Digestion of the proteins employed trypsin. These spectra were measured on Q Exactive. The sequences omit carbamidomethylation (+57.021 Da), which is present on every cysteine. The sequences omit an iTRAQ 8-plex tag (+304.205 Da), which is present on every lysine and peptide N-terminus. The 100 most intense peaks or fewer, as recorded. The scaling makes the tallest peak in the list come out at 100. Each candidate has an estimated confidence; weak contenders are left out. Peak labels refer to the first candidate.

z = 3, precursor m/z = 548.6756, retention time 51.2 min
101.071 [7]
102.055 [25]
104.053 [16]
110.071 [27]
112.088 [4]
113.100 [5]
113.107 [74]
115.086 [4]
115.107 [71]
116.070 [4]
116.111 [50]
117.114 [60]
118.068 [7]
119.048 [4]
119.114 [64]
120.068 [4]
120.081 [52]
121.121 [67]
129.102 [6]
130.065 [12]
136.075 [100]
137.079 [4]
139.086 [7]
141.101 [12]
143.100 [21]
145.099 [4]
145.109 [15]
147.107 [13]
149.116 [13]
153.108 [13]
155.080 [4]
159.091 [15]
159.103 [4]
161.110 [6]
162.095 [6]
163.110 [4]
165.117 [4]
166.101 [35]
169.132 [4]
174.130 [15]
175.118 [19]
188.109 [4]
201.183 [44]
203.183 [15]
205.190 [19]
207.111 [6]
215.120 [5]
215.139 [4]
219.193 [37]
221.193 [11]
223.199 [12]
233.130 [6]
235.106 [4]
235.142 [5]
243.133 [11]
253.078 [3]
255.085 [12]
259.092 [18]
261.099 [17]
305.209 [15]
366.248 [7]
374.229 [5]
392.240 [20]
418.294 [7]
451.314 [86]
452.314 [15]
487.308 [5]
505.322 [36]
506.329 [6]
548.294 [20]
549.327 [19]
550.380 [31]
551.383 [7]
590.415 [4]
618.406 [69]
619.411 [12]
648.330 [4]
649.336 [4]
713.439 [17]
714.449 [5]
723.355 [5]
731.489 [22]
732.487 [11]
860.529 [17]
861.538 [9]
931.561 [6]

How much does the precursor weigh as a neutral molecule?
1643.005 Da, i.e. (m/z − 1.00728) × 3.

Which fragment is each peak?
451.314	y1
550.380	y2
713.439	y3
392.240	b1
505.322	b2
618.406	b3
731.489	b4
860.529	b5
931.561	b6
487.308	b2-H2O
590.415	a3
207.111	int AY-CO
215.139	int LE-CO
235.106	int AY
243.133	int LE
102.055	imm E
136.075	imm Y
305.209	cleaved tag
113.107	tag reporter
115.107	tag reporter
116.111	tag reporter
117.114	tag reporter
119.114	tag reporter
121.121	tag reporter
137.079	imm Y M+1
452.314	y1 M+1
506.329	b2 M+1
551.383	y2 M+1
619.411	b3 M+1
714.449	y3 M+1
732.487	b4 M+1
861.538	b5 M+1

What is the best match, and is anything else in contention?
SLLLEAYVK (confident, 99%)

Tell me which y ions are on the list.
y1, y2 and y3.

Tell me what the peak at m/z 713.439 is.
The annotation at m/z 713.439 is y3, which stands for the last 3 residues (YVK), charge 1+.

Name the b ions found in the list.
b1, b2, b3, b4, b5 and b6.

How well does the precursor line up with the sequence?
The calculated m/z is 548.6779, so the error is -4.2 ppm.